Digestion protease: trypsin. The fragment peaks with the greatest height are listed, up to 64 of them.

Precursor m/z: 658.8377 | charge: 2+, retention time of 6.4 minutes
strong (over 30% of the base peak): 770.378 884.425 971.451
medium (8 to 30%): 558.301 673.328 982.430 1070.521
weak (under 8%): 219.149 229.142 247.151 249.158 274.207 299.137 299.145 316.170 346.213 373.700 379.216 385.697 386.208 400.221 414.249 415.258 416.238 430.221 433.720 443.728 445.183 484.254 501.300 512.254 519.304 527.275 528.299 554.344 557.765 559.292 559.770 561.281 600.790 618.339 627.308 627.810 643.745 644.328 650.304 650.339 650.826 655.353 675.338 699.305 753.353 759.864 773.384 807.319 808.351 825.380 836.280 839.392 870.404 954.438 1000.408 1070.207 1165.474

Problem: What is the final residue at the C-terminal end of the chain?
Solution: The residue is arginine (R).

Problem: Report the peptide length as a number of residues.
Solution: Length: 13 residues.

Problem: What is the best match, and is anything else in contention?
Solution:
  VFVSNPDGSPAAR (prob. 99%)

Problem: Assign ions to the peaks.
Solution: a2 at 219.149; SNP internal at 299.137; b3 at 346.213; y8 2+ at 385.697; y4 at 414.249; y5-NH3 at 484.254; y6 at 558.301; y12-NH3 2+ at 600.790; b6-NH3 at 627.308; b6 at 644.328; y7 at 673.328; y8-NH3 at 753.353; y8 at 770.378; y9 at 884.425; y10-NH3 at 954.438; y10 at 971.451; y11 at 1070.521

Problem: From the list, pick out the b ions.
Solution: b3 and b6.

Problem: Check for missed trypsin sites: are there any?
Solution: None were missed.

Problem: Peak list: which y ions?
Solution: y4, y6, y7, y8, y9, y10 and y11.

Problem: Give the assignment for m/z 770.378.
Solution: m/z 770.378 is assigned as y8, that is, the last 8 residues (PDGSPAAR), charge 1+.